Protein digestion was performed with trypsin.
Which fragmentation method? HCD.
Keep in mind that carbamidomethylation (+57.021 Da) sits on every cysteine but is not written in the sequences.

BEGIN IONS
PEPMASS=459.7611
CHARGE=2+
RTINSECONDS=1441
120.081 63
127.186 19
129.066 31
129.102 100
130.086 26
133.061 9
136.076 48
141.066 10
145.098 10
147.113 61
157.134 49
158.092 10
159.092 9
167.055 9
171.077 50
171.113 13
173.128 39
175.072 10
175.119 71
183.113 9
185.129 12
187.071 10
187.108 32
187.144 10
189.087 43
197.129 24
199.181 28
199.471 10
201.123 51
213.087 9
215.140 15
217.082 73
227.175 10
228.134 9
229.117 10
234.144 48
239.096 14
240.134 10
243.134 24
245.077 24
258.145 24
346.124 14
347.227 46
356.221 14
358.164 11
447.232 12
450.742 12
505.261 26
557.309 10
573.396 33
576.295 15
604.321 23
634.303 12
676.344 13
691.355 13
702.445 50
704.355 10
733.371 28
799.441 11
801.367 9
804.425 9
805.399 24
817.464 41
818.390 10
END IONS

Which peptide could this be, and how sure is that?
1) TDELILSK (prob. 99%)

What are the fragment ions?
129.10 -> y1-H2O; 130.09 -> y1-NH3; 147.11 -> y1; 189.09 -> a2; 217.08 -> b2; 234.14 -> y2; 346.12 -> b3; 347.23 -> y3; 573.40 -> y5; 702.45 -> y6; 817.46 -> y7

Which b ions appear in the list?
b2 and b3.